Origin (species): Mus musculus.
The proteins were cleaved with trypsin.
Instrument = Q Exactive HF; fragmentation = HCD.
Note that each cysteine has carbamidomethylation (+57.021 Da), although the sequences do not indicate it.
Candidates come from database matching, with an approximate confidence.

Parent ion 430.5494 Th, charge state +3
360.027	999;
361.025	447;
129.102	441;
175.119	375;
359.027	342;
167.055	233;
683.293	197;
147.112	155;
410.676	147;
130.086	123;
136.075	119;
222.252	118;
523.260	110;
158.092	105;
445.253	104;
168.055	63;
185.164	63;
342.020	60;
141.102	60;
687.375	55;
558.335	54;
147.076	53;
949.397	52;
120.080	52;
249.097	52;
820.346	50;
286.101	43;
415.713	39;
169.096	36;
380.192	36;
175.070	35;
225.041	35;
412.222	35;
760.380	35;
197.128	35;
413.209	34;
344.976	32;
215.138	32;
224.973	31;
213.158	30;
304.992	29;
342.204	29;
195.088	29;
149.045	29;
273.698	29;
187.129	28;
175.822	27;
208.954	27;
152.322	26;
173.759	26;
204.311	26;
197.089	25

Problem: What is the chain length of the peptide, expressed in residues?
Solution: The peptide is 10 residues long.

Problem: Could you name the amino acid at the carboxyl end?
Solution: Arginine, R.

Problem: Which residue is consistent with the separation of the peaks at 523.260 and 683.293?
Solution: The gap comes to 160.033. The residue that fits is cysteine (C) with carbamidomethylation, residue mass 160.031.

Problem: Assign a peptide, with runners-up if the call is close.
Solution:
- KVIEHCSNFR, confident, 99%

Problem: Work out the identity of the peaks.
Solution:
- 175.119: y(1)
- 523.260: y(4)
- 683.293: y(5)
- 820.346: y(6)
- 410.676: y(6) 2+
- 949.397: y(7)
- 158.092: y(1)-NH3
- 120.080: Imm-F

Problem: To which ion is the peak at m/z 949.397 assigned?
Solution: Identity of m/z 949.397: y(7) - the last 7 residues (EHCSNFR), charge 1+.

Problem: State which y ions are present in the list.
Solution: y1, y4, y5, y6 and y7.

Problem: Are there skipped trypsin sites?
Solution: The missed-cleavage count is 1, with no cut after K1.